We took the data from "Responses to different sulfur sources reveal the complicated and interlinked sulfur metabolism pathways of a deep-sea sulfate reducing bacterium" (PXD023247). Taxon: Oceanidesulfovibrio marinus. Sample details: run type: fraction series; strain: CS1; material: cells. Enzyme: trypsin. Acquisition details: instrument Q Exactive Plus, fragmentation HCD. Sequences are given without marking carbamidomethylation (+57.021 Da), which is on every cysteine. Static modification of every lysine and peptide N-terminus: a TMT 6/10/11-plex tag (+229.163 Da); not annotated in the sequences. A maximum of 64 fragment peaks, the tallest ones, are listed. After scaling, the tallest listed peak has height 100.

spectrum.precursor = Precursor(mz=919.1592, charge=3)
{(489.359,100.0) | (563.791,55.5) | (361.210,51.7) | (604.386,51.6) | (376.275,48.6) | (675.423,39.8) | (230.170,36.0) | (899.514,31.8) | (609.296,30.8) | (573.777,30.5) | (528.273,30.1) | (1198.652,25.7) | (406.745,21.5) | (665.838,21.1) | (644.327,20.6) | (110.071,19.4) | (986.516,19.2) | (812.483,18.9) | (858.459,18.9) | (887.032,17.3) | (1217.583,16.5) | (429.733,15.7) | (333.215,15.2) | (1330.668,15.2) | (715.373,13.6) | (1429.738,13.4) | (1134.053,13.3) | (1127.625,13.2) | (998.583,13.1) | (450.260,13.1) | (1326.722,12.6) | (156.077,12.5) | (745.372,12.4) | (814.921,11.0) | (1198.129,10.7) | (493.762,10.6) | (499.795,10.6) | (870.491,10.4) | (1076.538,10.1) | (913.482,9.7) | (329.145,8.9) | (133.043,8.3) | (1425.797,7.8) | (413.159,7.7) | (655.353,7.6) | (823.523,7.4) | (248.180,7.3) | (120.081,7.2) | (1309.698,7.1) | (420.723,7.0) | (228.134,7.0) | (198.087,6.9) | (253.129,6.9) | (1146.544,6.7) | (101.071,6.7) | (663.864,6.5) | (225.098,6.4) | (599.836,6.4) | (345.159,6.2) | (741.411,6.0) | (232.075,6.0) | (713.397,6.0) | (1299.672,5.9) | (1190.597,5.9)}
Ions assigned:
ion	m/z
Q immonium	101.071
H immonium	110.071
C(cam) immonium	133.043
int(SH)	225.098
int(VQ)	228.134
intact tag	230.170
int(CA)	232.075
int(QAE)	329.145
a1	333.215
int(CAL)	345.159
b1	361.210
y1	376.275
y5++	406.745
y6++	450.260
y2	489.359
y7++	499.795
y9++	599.836
y3	604.386
b4	644.327
y10-NH3++	655.353
y10++	663.864
y4	675.423
y11++	713.397
b5	745.372
y5	812.483
b6	858.459
y6	899.514
precursor-NH3+++	913.482
b7	986.516
y7	998.583
b18++	1076.538
y8	1127.625
b19++	1134.053
b8	1146.544
b20++	1190.597
y20++	1198.129
y9	1198.652
b9	1217.583
y10-NH3	1309.698
y10	1326.722
b10	1330.668
y11	1425.797
b11	1429.738
Peptide: MPADTLQCALVQAEVSHAN(deam)IK (99%)
Mods: deamidation on N19
Molecular formula: C113[13C]8H201N29[15N]2O37S2
Share of listed intensity explained: 71%
Observed mass: 2754.456 Da
Order not fixed by the main ion series: P2-D4